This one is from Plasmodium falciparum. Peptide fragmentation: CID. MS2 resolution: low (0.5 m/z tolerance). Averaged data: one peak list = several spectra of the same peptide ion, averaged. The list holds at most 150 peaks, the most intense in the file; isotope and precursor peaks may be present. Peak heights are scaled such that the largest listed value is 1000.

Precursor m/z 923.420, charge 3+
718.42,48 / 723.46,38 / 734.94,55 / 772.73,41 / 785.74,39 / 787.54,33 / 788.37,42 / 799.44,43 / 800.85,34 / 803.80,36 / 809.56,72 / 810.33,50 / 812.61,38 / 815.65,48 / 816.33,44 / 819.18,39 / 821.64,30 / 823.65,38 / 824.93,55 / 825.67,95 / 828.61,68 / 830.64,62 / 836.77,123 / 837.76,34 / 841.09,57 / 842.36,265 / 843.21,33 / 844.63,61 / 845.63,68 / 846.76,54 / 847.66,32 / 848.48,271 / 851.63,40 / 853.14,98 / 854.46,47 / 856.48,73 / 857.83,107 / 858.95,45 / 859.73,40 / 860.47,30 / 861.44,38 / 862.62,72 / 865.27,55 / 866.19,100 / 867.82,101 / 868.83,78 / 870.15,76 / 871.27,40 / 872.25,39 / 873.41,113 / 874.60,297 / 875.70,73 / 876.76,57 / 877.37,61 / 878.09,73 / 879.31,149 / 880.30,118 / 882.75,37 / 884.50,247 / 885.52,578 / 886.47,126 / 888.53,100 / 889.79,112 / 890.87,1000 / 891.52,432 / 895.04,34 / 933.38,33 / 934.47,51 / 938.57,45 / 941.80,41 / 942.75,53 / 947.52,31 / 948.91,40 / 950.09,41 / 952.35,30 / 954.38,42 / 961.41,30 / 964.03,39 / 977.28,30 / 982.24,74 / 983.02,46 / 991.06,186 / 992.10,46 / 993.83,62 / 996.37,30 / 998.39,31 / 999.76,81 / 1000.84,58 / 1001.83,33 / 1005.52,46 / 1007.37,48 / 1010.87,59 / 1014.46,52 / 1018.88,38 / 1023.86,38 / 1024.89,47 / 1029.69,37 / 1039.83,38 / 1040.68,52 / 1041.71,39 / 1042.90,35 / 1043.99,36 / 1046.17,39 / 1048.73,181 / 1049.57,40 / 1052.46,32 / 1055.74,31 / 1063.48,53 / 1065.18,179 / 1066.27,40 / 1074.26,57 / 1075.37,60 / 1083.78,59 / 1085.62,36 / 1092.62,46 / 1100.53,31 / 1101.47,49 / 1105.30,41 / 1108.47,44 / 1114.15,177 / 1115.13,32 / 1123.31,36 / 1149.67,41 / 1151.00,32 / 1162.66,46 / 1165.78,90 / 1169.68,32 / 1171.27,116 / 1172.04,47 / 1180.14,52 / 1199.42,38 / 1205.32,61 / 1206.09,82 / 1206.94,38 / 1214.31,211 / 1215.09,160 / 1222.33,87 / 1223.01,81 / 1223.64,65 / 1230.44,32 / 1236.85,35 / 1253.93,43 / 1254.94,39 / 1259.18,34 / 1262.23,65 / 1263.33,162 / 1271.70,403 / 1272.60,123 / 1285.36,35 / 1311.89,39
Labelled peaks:
y16^2: 991.06
y17^2 +D: 1048.73
y18^2 +M: 1114.15
y19^2 +N: 1171.27
y21^2 +NS: 1271.70
y15-H3PO4^2: 885.52
y17-H3PO4^2: 999.76
y18-H3PO4^2: 1065.18
y20-H3PO4^2: 1165.78
b8-NH3: 884.50
p-H3PO4^3: 890.87
Possible sequences:
1) ILNSNMDINNS[Phospho]NHFLRSNDENVK (75%)
2) ILNSNMDINNSNHFLRS[Phospho]NDENVK (20%)